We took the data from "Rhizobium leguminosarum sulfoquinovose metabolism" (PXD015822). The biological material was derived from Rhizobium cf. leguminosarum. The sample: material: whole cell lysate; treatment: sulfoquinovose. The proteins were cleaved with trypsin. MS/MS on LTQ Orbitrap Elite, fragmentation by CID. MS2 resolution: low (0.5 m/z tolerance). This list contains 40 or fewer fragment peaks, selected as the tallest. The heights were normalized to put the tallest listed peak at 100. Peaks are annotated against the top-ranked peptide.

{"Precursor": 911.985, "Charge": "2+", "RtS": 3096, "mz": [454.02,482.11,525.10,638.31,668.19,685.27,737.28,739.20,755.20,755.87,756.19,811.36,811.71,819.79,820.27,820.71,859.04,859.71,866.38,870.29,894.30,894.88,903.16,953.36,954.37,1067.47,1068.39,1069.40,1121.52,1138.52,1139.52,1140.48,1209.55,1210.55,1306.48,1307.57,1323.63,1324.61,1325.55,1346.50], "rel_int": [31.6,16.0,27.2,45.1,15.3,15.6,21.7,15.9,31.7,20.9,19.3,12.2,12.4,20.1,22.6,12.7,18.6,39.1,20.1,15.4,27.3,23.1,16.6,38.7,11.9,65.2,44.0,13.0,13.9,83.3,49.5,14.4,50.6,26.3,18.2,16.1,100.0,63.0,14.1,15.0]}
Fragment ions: {"454.02": "y4", "482.11": "b5-18", "525.10": "y5", "638.31": "y6", "668.19": "b7-17", "685.27": "b7", "737.28": "y7", "739.20": "b8-17", "755.20": "y15^2+", "819.79": "y16^2+", "866.38": "y8", "870.29": "b9", "903.16": "prec-18^2+", "953.36": "y9", "954.37": "y9 13C", "1067.47": "y10", "1068.39": "y10 13C", "1121.52": "y11-17", "1138.52": "y11", "1139.52": "y11 13C", "1209.55": "y12", "1210.55": "y12 13C", "1306.48": "y13-17", "1307.57": "y13-17 13C", "1323.63": "y13", "1324.61": "y13 13C"}
Peptide call: ALESVNAANSEVLAGIHK
Confidence in the match: very strong
Lower-ranked matches: n/a
Matched intensity: 77%
Bond coverage: 12 of 17
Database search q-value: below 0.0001
Precursor neutral mass: 1821.955 Da